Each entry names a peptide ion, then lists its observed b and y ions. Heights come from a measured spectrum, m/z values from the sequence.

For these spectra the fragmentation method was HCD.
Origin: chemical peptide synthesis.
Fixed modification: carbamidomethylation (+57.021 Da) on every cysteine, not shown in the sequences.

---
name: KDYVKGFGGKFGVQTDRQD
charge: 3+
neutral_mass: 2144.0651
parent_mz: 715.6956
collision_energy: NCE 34
mz_array: [134.045,244.129,262.103,407.193,418.204,448.237,506.261,533.231,540.795,614.330,634.279,654.321,756.365,762.338,820.413,838.446,861.406,918.428,952.489,1065.496]
intensity_array: [21,60,20,30,53,9,26,18,9,7,45,14,28,73,40,10,22,100,25,56]
ion: ["y1","b2","y2","b3","y3","b8(2+)","b4","y4","b10(2+)","b11(2+)","y5","y12(2+)","y14(2+)","y6","y15(2+)","b7","y7","y8","b9","y9"]

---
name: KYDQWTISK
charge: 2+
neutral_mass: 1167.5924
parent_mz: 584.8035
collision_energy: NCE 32
mz_array: [147.113,234.145,292.166,347.229,411.693,448.277,511.751,520.756,535.251,634.356,721.330,762.414,822.378,877.441,935.462,1022.494,1040.505]
intensity_array: [34,100,9,20,3,24,2,1,5,18,8,19,18,56,19,9,64]
ion: ["y1","y2","b2","y3","b6(2+)","y4","b8(2+)","y8(2+)","b4","y5","b5","y6","b6","y7","b7","b8","y8"]

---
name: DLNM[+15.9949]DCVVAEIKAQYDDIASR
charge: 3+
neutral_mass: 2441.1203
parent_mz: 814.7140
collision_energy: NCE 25
mz_array: [175.119,229.118,343.161,446.272,490.197,561.299,583.794,605.224,640.336,676.326,704.857,740.376,789.910,839.444,864.323,919.459,963.391,967.448,976.973,1034.428,1038.485,1050.490,1055.477,1107.512,1163.471,1166.580]
intensity_array: [4,42,26,5,19,11,41,10,36,13,35,88,100,41,7,45,7,11,96,6,20,54,7,52,5,6]
ion: ["y1","b2","b3","y4","b4","y5","y10(2+)","b5","y11(2+)","y6","y12(2+)","y13(2+)","y14(2+)","y15(2+)","b7","y16(2+)","b8","y8","y17(2+)","b9","y9","y18(2+)","b18(2+)","y19(2+)","b10","y10"]

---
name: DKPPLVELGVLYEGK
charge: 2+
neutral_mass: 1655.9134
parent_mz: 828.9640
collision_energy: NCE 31
mz_array: [147.113,204.134,244.129,333.177,341.182,496.240,551.319,609.324,650.387,658.877,707.403,765.414,771.451,779.430,878.498,892.514,949.535,1007.541,1048.604,1106.609,1161.688,1219.693,1316.746,1324.751,1413.799,1453.794]
intensity_array: [2,10,2,4,2,5,1,4,1,7,100,5,2,1,4,1,1,6,1,6,1,3,11,1,7,1]
ion: ["y1","y2","b2","y3","b3","y4","b5","y5","b6","y12(2+)","y13(2+)","y7","y14(2+)","b7","y8","b8","b9","y9","b10","y10","b11","y11","y12","b12","y13","b13"]